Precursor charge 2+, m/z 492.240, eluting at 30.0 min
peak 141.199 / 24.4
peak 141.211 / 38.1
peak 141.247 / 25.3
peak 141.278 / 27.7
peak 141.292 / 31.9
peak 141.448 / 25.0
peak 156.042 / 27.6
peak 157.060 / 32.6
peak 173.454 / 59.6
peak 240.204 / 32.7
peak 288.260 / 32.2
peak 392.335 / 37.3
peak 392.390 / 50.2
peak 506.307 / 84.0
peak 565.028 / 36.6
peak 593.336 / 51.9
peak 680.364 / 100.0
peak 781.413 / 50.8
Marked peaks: 506.31 y4 | 593.34 y5 +S | 680.36 y6 +S | 781.41 y7 +T
Candidate peptides:
1) SDTSSPEVR(+6.02): 99%
PTMs: a heavy SILAC label on R9
Theoretical neutral mass: 982.4663 Da
Cleavages seen: 4 of 8
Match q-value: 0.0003
Protein's organism: Homo sapiens
Precursor neutral mass: 982.465 Da

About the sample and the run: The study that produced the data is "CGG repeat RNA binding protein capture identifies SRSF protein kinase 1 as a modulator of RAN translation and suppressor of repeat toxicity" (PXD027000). Species of origin: Homo sapiens. Conditions of this sample: strain: HEK293T; material: cells; extract: FLAG pull-down of PP7-tagged RNA. enzyme=trypsin. The spectra come from Orbitrap Fusion, and fragmentation was by HCD.